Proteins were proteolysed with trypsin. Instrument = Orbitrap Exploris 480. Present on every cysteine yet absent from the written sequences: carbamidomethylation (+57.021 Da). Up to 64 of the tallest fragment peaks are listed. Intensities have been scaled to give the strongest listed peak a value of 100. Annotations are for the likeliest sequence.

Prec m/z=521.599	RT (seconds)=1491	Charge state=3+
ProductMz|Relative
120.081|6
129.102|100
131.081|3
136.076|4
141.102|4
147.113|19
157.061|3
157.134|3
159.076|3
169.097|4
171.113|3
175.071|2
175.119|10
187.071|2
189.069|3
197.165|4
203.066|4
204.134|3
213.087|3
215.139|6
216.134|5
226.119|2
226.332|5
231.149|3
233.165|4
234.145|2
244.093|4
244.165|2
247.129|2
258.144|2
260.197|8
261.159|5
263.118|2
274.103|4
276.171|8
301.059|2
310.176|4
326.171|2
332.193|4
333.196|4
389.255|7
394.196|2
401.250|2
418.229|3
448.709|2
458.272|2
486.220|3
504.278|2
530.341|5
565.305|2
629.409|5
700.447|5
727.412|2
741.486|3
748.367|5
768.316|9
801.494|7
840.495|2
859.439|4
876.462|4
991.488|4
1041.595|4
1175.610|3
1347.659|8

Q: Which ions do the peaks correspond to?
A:
m/z 147.113: y1 +K
m/z 260.197: y2 +L
m/z 748.367: y6
m/z 876.462: y7 +K
m/z 991.488: y8 +D
m/z 1175.610: y10 +AL
m/z 1347.659: y12 +GD
m/z 216.134: b2 +SK
m/z 129.102: y1-H2O
m/z 859.439: y7-NH3

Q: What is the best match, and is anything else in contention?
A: {"SKGDALDKCQAELK": "high, 99%"}

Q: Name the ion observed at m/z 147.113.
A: m/z 147.113 is assigned as y1, that is, the last residue (K), charge 1+.

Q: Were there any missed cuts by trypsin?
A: Yes: after K2 and K8 (2 in all).